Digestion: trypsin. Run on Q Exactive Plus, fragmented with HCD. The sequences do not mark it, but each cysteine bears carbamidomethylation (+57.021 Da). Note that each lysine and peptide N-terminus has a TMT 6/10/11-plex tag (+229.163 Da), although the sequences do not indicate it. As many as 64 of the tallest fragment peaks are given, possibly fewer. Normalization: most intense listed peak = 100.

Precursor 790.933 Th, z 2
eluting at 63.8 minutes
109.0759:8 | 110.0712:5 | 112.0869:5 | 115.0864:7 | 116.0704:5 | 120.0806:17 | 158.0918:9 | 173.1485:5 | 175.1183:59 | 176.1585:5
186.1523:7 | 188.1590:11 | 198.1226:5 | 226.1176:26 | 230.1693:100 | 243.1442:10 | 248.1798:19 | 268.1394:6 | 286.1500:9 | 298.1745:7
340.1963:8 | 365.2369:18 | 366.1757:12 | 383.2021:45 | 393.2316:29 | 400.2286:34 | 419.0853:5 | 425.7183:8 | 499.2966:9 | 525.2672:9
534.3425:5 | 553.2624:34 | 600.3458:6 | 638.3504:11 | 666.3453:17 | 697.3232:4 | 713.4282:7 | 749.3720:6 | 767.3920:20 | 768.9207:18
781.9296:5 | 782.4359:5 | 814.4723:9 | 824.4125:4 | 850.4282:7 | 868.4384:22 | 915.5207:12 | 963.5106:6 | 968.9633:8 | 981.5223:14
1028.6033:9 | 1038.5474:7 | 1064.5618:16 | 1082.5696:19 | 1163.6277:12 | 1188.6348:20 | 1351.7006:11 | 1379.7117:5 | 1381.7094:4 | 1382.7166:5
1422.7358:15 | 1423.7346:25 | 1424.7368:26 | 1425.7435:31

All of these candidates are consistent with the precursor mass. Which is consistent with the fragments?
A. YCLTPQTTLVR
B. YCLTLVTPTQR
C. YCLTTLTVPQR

YCLTTLTVPQR, listed as C.

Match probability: 99%
What each peak is:
m/z 175.1183: y(1) +R
m/z 400.2286: y(3) +PQ
m/z 499.2966: y(4) +V
m/z 600.3458: y(5) +T
m/z 713.4282: y(6) +L
m/z 814.4723: y(7) +T
m/z 915.5207: y(8) +T
m/z 1028.6033: y(9) +L
m/z 1188.6348: y(10) +C
m/z 393.2316: b(1) +Y
m/z 553.2624: b(2) +C
m/z 666.3453: b(3) +L
m/z 767.3920: b(4) +T
m/z 868.4384: b(5) +T
m/z 981.5223: b(6) +L
m/z 1082.5696: b(7) +T
m/z 158.0918: y(1)-NH3
m/z 286.1500: y(2)-NH3
m/z 383.2021: y(3)-NH3
m/z 850.4282: b(5)-H2O
m/z 963.5106: b(6)-H2O
m/z 1064.5618: b(7)-H2O
m/z 1163.6277: b(8)-H2O
m/z 365.2369: a(1)
m/z 525.2672: a(2)
m/z 638.3504: a(3)
m/z 781.9296: precursor-H2O(2+)
m/z 198.1226: int PQ-CO
m/z 226.1176: int PQ
m/z 298.1745: int TVP
m/z 112.0869: immonium R-NH3
m/z 230.1693: intact tag
m/z 782.4359: precursor-H2O(2+)+i